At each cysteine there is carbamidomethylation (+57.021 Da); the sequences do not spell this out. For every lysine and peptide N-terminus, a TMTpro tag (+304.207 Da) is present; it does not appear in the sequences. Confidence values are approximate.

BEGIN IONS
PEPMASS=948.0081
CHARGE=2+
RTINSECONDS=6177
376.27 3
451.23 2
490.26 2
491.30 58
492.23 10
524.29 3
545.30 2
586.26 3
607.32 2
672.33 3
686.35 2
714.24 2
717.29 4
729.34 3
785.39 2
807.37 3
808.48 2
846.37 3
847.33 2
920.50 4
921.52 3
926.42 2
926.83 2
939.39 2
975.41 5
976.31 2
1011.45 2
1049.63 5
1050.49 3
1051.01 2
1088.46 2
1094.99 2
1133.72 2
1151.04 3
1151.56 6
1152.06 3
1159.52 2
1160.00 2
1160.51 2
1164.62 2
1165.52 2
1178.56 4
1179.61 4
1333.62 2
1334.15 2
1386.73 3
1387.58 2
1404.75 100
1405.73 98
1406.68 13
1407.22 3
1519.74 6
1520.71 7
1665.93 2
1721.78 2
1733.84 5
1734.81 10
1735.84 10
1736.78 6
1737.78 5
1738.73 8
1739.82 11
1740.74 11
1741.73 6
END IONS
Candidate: ADPEEELSLTFALR
P(correct): 99%
PTMs: only the fixed ones | Monoisotopic mass: 1894.0008 Da | Precursor error: +0.4 ppm | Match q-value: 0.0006 | Precursor neutral mass: 1894.002 Da
Labelled peaks:
376.27	b1
491.30	b2
492.23	b2 isotope
607.32	y5
717.29	b4
807.37	y7
808.48	y7 isotope
846.37	b5
920.50	y8
921.52	y8 isotope
975.41	b6
976.31	b6 isotope
1049.63	y9
1050.49	y9 isotope
1088.46	b7
1160.51	y10-18
1178.56	y10
1179.61	y10 isotope
1386.73	y12-18
1404.75	y12
1405.73	y12 isotope
1519.74	y13

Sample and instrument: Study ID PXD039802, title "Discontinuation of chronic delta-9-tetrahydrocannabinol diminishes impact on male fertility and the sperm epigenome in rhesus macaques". Organism of origin: Macaca mulatta. The sample: run type: fraction series; material: seminal fluid; mixed conditions: pre-THC, moderate THC, heavy THC and post-discontinuation samples plus pooled reference. Proteins were proteolysed with trypsin. Spectrometer: Orbitrap Fusion. Fragments were measured at unit resolution, so match them within 0.5 m/z.